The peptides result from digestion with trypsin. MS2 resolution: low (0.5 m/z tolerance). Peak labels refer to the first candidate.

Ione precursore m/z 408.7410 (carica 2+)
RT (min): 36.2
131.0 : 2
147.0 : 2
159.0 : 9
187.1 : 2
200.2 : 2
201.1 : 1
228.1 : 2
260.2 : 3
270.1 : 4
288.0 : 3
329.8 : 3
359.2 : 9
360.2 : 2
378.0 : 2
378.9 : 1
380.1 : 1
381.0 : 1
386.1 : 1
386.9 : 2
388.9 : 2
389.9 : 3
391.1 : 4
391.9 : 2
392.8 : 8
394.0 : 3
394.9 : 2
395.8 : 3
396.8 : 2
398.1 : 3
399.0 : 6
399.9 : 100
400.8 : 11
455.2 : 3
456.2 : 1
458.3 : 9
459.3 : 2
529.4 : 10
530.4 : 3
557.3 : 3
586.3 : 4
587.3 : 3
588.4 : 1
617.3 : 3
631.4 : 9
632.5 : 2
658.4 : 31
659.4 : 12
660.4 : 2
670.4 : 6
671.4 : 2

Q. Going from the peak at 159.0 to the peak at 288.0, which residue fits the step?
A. The gap equals 129.0 and corresponds to glutamate (E), which has a residue mass of 129.0.

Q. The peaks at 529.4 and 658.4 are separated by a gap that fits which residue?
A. The step is 129.0; glutamate (E) has residue mass 129.0 and matches it.

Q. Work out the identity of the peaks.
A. y1 at 147.0; y4 at 458.3; y5 at 529.4; y6 at 658.4; y6(2+) at 329.8; b2 at 159.0; b3 at 288.0; b6 at 557.3; b7 at 670.4; b3-18 at 270.1; b4 or y3 at 359.2; p-18(2+) at 399.9; y4 iso1 at 459.3; y5 iso1 at 530.4; y6 iso1 at 659.4; b7 iso1 at 671.4

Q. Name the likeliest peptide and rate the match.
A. GTEAVVLK (fairly high, 90%)

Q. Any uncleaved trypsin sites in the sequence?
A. Zero missed sites.